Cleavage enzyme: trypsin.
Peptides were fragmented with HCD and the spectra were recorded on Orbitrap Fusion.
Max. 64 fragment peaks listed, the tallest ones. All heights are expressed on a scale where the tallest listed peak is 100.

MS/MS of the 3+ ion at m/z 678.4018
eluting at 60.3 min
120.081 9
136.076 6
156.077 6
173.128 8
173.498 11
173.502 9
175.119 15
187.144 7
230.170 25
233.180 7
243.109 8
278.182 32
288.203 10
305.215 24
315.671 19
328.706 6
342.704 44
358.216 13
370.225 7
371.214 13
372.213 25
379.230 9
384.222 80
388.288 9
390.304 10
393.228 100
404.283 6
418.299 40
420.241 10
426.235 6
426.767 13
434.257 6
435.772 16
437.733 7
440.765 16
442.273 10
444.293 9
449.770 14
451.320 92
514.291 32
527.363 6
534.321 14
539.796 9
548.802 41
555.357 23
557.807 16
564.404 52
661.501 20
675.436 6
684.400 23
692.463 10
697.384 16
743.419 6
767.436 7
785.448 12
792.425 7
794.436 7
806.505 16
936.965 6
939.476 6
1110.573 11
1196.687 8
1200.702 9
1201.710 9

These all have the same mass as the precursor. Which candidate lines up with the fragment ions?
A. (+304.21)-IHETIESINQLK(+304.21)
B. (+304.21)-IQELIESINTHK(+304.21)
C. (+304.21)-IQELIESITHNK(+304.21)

A = (+304.21)-IHETIESINQLK(+304.21). How many b and y ions does each candidate match? 14 for A, 2 for B and 2 for C.

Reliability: 99%
Interpreted peaks: {"int. NQ": 243.11, "b2(2+)": 278.18, "intact tag": 305.22, "b3(2+)": 342.70, "b4-H2O(2+)": 384.22, "a1": 390.30, "b4(2+)": 393.23, "b1": 418.30, "b5-H2O(2+)": 440.77, "b5(2+)": 449.77, "y1": 451.32, "b6(2+)": 514.29, "a2": 527.36, "b7-H2O(2+)": 548.80, "b2": 555.36, "b7(2+)": 557.81, "y2": 564.40, "y3-NH3": 675.44, "b3": 684.40, "y3": 692.46, "b4-H2O": 767.44, "b4": 785.45, "y4": 806.51}